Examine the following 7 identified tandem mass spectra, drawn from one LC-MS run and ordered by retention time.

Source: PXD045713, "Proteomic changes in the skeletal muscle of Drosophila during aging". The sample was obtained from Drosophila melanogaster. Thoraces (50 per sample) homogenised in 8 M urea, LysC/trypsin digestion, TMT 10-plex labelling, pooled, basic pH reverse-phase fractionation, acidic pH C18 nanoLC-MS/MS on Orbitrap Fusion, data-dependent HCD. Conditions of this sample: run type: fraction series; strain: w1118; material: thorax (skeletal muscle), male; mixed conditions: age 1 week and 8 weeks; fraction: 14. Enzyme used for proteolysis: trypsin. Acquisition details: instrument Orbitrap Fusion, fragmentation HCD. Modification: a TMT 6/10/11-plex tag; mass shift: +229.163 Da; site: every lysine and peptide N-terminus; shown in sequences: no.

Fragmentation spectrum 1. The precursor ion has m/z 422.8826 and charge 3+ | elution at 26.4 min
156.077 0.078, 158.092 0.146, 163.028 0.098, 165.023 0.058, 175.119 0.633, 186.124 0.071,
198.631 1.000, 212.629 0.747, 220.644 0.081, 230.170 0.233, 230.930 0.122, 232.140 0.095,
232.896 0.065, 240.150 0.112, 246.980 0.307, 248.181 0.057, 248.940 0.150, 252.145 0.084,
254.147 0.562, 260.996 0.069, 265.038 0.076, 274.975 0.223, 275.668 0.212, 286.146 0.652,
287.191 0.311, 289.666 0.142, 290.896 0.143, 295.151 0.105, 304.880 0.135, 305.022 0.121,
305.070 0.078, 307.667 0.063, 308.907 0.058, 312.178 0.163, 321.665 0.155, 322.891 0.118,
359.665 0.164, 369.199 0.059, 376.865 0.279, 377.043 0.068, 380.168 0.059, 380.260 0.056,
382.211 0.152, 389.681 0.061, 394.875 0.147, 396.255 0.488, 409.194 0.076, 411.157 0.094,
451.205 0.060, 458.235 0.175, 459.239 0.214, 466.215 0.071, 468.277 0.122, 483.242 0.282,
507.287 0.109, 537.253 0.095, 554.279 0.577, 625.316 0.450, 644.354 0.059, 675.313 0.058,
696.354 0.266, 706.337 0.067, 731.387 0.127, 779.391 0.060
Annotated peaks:
y1 +R 175.119
y2 +H 312.178
y4 +GN 483.242
y5 +A 554.279
y6 +A 625.316
y7 +A 696.354
b1 +G 287.191
b2²⁺ +H 212.629
b3²⁺ +M(ox) 286.146
b4²⁺ +A 321.665
y1-NH3 158.092
y2-NH3 295.151
y3-NH3 409.194
y4-NH3 466.215
y5-NH3 537.253
y8-CH4SO 779.391
b3-CH4SO 507.287
a2 396.255
int(AGNH) 380.168
whole tag 230.170
Top candidate: GHM(ox)AAAGNHR
Assignment confidence: high, 99%
Mods: oxidation on M3
Molecular formula: C48[13C]4H84N19[15N]O15S
Calculated mass: 1265.6250 Da

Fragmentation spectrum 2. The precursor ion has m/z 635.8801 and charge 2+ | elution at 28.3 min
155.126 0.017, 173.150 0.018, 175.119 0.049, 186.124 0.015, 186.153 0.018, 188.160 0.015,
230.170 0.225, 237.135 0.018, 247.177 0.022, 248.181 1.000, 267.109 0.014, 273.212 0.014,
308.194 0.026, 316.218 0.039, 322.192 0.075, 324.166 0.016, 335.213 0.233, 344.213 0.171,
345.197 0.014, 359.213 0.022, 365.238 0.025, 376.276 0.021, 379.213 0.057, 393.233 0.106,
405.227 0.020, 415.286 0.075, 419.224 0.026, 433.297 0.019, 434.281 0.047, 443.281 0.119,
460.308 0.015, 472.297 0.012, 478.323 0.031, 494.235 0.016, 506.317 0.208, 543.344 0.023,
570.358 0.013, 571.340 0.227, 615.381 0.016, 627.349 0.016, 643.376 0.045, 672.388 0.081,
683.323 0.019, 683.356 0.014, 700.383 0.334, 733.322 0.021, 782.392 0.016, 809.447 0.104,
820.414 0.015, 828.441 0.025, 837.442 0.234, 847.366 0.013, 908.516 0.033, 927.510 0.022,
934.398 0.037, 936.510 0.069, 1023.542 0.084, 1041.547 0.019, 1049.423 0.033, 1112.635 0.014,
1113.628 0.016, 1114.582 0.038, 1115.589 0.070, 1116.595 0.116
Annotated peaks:
y1 +K 376.276
y2 +G 433.297
y3 +H 570.358
b1 +E 359.213
b2 +I 472.297
y2-H2O 415.286
whole tag 230.170
Top candidate: EIAASHGK
Assignment confidence: fairly high, 90%
Mods: only the fixed ones
Molecular formula: C50[13C]8H97N13[15N]2O16
Calculated mass: 1269.7447 Da

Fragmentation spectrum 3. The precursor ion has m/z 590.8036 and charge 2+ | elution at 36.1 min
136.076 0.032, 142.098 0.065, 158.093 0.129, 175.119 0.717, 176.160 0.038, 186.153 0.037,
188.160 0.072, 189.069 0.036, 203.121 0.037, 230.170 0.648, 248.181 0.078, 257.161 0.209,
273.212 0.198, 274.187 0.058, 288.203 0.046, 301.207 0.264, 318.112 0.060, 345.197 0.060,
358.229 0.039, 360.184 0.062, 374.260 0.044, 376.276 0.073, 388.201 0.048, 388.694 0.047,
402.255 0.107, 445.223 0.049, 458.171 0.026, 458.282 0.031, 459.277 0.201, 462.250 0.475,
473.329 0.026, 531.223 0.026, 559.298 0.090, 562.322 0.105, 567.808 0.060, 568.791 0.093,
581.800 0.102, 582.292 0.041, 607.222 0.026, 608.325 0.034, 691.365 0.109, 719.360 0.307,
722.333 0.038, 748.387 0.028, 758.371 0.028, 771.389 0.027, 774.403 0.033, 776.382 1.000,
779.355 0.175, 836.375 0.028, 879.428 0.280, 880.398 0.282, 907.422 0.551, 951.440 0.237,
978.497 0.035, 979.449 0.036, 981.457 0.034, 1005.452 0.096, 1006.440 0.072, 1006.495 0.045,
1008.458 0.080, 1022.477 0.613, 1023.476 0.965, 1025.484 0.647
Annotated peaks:
y1 +R 175.119
y2 +V 274.187
y4 +GM 462.250
y6 +ME 722.333
y7 +G 779.355
y8 +T 880.398
b1 +A 301.207
b2 +T 402.255
b3 +G 459.277
b5 +ME 719.360
b6 +G 776.382
b7 +M 907.422
b8 +V 1006.495
y1-NH3 158.093
y2-NH3 257.161
y3-NH3 388.201
y4-NH3 445.223
b6-H2O 758.371
a1 273.212
a2 374.260
a5 691.365
a6 748.387
a7 879.428
a8 978.497
prec-H2O²⁺ 581.800
prec-NH3²⁺ 582.292
int(GM) 189.069
int(GME) 318.112
whole tag 230.170
Top candidate: ATGMEGMVR
Assignment confidence: high, 99%
Mods: only the fixed ones
Molecular formula: C45[13C]4H86N13[15N]O15S2
Calculated mass: 1179.5943 Da

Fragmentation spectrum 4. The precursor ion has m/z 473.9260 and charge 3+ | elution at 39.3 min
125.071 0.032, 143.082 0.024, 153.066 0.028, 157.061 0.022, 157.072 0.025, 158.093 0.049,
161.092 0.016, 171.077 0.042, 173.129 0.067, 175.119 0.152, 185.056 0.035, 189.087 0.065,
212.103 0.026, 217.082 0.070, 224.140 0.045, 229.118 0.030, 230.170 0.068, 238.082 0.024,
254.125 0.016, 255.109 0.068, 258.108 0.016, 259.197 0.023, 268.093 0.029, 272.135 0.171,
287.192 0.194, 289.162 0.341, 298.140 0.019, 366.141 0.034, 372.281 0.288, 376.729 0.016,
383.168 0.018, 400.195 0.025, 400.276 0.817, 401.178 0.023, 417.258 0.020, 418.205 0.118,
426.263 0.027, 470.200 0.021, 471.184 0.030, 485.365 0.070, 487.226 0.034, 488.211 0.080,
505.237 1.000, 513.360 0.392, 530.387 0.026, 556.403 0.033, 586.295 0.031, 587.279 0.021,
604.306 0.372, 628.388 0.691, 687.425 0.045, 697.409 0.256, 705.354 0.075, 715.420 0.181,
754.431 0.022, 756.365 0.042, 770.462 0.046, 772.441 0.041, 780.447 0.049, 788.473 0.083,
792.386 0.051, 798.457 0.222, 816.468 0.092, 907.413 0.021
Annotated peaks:
y1 +R 175.119
y2 +N 289.162
y3 +E 418.205
y4 +S 505.237
y5 +V 604.306
y6 +T 705.354
y7 +S 792.386
y8 +D 907.413
b1 +G 287.192
b2 +I 400.276
b3 +I 513.360
b4 +D 628.388
b5 +S 715.420
b6 +T 816.468
y1-NH3 158.093
y2-NH3 272.135
y3-H2O 400.195
y3-NH3 401.178
y4-H2O 487.226
y4-NH3 488.211
y5-H2O 586.295
y5-NH3 587.279
b5-H2O 697.409
b6-H2O 798.457
a1 259.197
a2 372.281
a3 485.365
a5 687.425
a6 788.473
int(ST-CO) 161.092
int(ST-H2O) 171.077
int(ST) 189.087
int(SE) 217.082
int(ID) 229.118
whole tag 230.170
Top candidate: GIIDSTVSENR
Assignment confidence: high, 99%
Mods: only the fixed ones
Molecular formula: C56[13C]4H103N16[15N]O22
Calculated mass: 1418.7568 Da

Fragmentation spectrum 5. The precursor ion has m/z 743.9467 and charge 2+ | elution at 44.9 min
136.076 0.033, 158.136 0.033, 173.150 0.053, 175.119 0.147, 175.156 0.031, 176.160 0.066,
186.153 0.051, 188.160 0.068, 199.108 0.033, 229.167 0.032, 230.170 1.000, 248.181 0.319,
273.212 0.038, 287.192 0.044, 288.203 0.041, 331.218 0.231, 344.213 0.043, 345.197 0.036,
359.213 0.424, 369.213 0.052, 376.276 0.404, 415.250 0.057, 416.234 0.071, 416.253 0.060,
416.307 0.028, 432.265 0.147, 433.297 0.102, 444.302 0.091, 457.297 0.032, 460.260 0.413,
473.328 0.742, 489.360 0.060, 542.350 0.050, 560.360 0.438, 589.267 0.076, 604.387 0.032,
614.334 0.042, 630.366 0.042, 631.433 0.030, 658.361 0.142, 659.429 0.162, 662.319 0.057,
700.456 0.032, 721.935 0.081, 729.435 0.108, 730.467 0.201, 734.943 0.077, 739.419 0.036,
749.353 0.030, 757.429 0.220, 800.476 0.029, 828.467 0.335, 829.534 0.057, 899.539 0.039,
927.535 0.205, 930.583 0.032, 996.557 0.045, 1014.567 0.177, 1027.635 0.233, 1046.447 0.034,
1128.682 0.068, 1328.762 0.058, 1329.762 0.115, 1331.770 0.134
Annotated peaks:
y1 +K 376.276
y2 +P 473.328
y3 +S 560.360
y4 +V 659.429
y5 +A 730.467
y6 +V 829.534
y7 +T 930.583
y8 +P 1027.635
y9 +T 1128.682
b1 +E 359.213
b2 +T 460.260
b4 +PT 658.361
b5 +V 757.429
b6 +A 828.467
b7 +V 927.535
b8 +S 1014.567
y3-H2O 542.350
b5-H2O 739.419
b8-H2O 996.557
a1 331.218
a2 432.265
a4 630.366
a5 729.435
a6 800.476
a7 899.539
prec-H2O²⁺ 734.943
int(TP) 199.108
int(PTVA) 369.213
whole tag 230.170
Top candidate: ETPTVAVSPK
Assignment confidence: high, 99%
Mods: only the fixed ones
Molecular formula: C61[13C]8H117N13[15N]2O20
Calculated mass: 1485.8808 Da

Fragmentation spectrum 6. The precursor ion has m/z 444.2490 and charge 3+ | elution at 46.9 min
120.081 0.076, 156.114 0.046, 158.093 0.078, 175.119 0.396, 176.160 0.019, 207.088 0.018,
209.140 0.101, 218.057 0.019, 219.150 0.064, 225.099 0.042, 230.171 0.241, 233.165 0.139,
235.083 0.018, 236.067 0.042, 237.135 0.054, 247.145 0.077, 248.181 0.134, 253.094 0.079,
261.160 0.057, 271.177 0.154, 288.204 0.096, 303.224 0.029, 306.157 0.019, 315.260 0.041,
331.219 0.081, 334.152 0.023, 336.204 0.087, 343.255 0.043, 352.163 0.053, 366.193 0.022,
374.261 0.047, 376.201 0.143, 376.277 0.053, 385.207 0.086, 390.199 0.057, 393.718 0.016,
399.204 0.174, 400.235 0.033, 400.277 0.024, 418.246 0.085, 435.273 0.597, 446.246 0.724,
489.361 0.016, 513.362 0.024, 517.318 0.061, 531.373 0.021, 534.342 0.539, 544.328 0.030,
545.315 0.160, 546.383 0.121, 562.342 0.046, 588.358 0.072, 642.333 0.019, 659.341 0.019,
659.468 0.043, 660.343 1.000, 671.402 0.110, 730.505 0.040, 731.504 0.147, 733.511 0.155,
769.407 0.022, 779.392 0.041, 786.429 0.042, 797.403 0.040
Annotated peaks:
y1 +R 175.119
y2 +L 288.204
y3 +F 435.273
y4 +V 534.342
y5 +H 671.402
y5²⁺ 336.204
y6 +D 786.429
y6²⁺ 393.718
b1 +T 331.219
b2 +D 446.246
b3 +V 545.315
b4 +D 660.343
b5 +H 797.403
b5²⁺ 399.204
y1-NH3 158.093
y2-NH3 271.177
y6-NH3 769.407
y6-NH3²⁺ 385.207
b4-H2O 642.333
b5-H2O 779.392
b5-H2O²⁺ 390.199
a1 303.224
a3 517.318
int(HV-CO) 209.140
int(VF-CO) 219.150
int(DH-CO) 225.099
int(FL-CO) 233.165
int(HV) 237.135
int(VF) 247.145
int(DH) 253.094
int(FL) 261.160
int(VDH) 352.163
immonium F 120.081
whole tag 230.171
Top candidate: TDVDHVFLR
Assignment confidence: high, 99%
Mods: only the fixed ones
Molecular formula: C57[13C]4H96N15[15N]O17
Calculated mass: 1329.7244 Da

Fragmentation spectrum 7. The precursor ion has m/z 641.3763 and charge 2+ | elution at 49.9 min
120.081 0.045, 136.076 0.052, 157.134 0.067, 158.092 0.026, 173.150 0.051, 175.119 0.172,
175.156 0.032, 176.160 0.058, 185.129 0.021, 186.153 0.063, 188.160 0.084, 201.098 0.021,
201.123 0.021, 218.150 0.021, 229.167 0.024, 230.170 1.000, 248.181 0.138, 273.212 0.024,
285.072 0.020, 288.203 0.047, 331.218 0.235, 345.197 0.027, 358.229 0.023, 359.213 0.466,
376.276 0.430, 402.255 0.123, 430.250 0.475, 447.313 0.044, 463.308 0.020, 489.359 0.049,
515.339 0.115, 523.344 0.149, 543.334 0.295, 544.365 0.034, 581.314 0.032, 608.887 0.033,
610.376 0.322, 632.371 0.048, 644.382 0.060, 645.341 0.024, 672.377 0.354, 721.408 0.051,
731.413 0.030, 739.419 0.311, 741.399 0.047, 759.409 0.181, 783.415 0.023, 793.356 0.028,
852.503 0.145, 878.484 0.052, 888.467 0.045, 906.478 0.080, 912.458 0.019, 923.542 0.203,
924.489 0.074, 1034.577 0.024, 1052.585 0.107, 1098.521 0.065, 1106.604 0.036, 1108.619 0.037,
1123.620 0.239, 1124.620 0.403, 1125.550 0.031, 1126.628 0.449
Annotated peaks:
y1 +K 376.276
y2 +F 523.344
y3 +S 610.376
y4 +E 739.419
y5 +I 852.503
y6 +A 923.542
b1 +E 359.213
b2 +A 430.250
b3 +I 543.334
b4 +E 672.377
b5 +S 759.409
b6 +F 906.478
y4-H2O 721.408
b5-H2O 741.399
b6-H2O 888.467
a1 331.218
a2 402.255
a3 515.339
a4 644.382
a5 731.413
a6 878.484
prec-H2O²⁺ 632.371
int(AI-CO) 157.134
int(AI) 185.129
immonium F 120.081
whole tag 230.170
Top candidate: EAIESFK
Assignment confidence: high, 99%
Mods: only the fixed ones
Molecular formula: C53[13C]8H98N10[15N]2O17
Calculated mass: 1280.7382 Da